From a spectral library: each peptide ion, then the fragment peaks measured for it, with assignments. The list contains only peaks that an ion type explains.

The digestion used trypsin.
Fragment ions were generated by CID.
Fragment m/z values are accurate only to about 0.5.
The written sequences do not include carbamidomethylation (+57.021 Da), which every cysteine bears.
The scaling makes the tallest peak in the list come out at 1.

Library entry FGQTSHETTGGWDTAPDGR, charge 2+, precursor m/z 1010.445
444.07 = 0.50 = y4
503.08 = 0.29 = b5-18
514.96 = 0.22 = y5
616.05 = 1.00 = y6
617.01 = 0.28 = y6 iso1
731.00 = 0.23 = y7
750.28 = 0.38 = y14^2+
787.08 = 0.27 = b7
844.18 = 0.38 = y16^2+
888.05 = 0.29 = b8
899.30 = 0.23 = y17-18^2+ or y8-18
900.15 = 0.32 = y8-17
972.01 = 0.30 = b9-17
973.99 = 0.48 = y9
1001.35 = 0.53 = precursor-18^2+
1031.15 = 0.37 = y10
1132.19 = 0.38 = y11
1233.16 = 0.52 = y12
1362.13 = 0.29 = y13
1363.14 = 0.25 = y13 iso1
1404.21 = 0.50 = b13
1499.27 = 0.28 = y14
1576.29 = 0.32 = b15
Posterior probability: 0.99

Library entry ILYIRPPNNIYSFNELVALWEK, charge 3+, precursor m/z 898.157
462.24 = 0.11 = y3
575.14 = 0.20 = y4
598.00 = 0.11 = b10^2+
853.39 = 0.12 = b7 or b14^2+
863.80 = 0.10 = y14^2+
974.47 = 0.14 = b16^2+
1017.23 = 1.00 = y17^2+
1059.49 = 0.33 = b18^2+
1095.58 = 0.12 = y18^2+
1116.21 = 0.57 = b19^2+
1233.67 = 0.44 = y20^2+
Posterior probability: 0.99